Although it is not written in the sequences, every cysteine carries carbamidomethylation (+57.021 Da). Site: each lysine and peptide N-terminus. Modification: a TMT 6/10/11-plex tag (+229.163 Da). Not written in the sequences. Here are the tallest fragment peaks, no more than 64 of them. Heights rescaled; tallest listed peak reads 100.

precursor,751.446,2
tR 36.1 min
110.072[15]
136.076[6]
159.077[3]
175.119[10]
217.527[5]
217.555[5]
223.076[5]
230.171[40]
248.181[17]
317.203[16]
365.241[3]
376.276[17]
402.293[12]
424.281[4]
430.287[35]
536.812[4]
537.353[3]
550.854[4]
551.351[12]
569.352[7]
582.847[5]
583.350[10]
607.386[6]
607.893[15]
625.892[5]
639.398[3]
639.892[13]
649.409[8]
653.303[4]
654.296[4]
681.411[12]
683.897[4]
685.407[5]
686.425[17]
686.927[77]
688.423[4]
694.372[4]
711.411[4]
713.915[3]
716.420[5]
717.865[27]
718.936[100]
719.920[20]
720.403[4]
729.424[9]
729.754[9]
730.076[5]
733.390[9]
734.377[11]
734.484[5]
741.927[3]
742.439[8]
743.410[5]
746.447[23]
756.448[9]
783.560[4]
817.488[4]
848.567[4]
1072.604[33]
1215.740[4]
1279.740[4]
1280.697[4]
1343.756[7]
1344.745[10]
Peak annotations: 376.276: y1; 746.447: y4; 817.488: y5; 1072.604: y8; 317.203: b1; 430.287: b2; 685.407: b5; 756.448: b6; 729.424: y4-17; 402.293: a2; 742.439: precursor-18^2+; 230.171: tag ion
Likeliest peptide: SLPGTAPCLK
Chance of being right: 99%
Could also be: none close
PTMs: only the fixed ones
Elemental formula: C61[13C]8H118N14[15N]2O18S
Monoisotopic mass: 1500.8740 Da
Matched intensity: 28%
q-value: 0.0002
Protein: AMP deaminase 2 (Ampd2, Q02356)
Position in protein: 45-54
Observed mass: 1500.877 Da
Order taken from the database: P3-T5, P7-L9

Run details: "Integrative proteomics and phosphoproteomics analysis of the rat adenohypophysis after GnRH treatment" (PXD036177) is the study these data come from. Species: Rattus norvegicus. Protease: trypsin. Acquired on Q Exactive HF with HCD.